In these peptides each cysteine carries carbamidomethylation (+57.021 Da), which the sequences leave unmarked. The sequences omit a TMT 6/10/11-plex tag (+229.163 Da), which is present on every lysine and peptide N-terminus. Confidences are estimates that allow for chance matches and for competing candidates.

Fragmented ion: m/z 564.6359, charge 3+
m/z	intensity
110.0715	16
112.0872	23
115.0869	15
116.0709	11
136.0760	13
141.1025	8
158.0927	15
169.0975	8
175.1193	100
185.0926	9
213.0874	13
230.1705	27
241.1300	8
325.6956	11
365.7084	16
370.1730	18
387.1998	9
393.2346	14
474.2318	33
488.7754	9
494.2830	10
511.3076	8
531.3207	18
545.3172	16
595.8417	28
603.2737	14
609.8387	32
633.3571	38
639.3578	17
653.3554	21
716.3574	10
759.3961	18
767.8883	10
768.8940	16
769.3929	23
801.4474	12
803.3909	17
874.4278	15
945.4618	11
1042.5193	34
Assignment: YTRPAASLESPDR (prob. 99%)
Precursor mass error: +1.0 ppm
Share of listed intensity explained: 77%
Bond coverage: 11 of 12
Neutral mass: 1690.886 Da
Fragment matches: imm R-NH3 = 112.0872, imm Y = 136.0760, int. PA-CO = 141.1025, y1-NH3 = 158.0927, int. PA = 169.0975, y1 = 175.1193, int. SP = 185.0926, int. PD = 213.0874, tag ion = 230.1705, b3^2 = 325.6956, b4-NH3^2 = 365.7084, y3-NH3 = 370.1730, y3 = 387.1998, b1 = 393.2346, y4 = 474.2318, b7^2 = 488.7754, b2 = 494.2830, b8^2 = 545.3172, y5 = 603.2737, b9^2 = 609.8387, b3-NH3 = 633.3571, b10^2 = 653.3554, y6 = 716.3574, b12^2 = 759.3961, b5-NH3 = 801.4474, y7 = 803.3909, y8 = 874.4278, y9 = 945.4618, y10 = 1042.5193

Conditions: The sample was obtained from Drosophila melanogaster. The sample: extract: iPOND streptavidin pull-down of EdU-labelled nascent chromatin; multiplexed conditions: EdU pulse and thymidine chase replicates. The sample was digested using trypsin. The experiment used HCD for fragmentation.